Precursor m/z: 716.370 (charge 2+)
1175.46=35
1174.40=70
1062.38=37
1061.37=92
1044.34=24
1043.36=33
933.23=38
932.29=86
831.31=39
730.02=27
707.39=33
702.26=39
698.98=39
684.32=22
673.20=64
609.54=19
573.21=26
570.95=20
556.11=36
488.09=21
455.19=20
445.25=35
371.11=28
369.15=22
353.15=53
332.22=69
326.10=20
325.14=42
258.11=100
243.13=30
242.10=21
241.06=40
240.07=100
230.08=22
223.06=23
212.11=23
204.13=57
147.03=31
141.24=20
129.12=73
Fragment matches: 147.03 y1 +K, 332.22 y2 +K(+57.02), 445.25 y3 +I, 573.21 y4 +Q, 702.26 y5 +E, 831.31 y6 +E, 932.29 y7 +T, 1061.37 y8 +E, 1174.40 y9 +I, 258.11 b2 +EQ, 371.11 b3 +I, 730.02 b6 +ETE, 129.12 y1-H2O, 684.32 y5-H2O, 240.07 b2-H2O, 353.15 b3-H2O, 230.08 a2, 707.39 parent-H2O++, 933.23 y7 isotope, 1062.38 y8 isotope, 1175.46 y9 isotope
Plausible peptides:
1. EQIETEEQIK(+57.02)K (60%)
2. EQIETEEQIKK(+57.02) (15%)
Same sequence; the site is what is uncertain.

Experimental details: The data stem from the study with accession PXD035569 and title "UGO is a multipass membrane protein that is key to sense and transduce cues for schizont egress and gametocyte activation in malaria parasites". Source species: Plasmodium berghei ANKA. Sample conditions: strain: ANKA; material: purified gametocytes; extract: co-immunoprecipitation, on-bead trypsin digest. Digestion of the proteins employed trypsin. The spectra were recorded on Orbitrap Fusion Lumos. Fragment masses are of low resolution, good to about 0.5 m/z.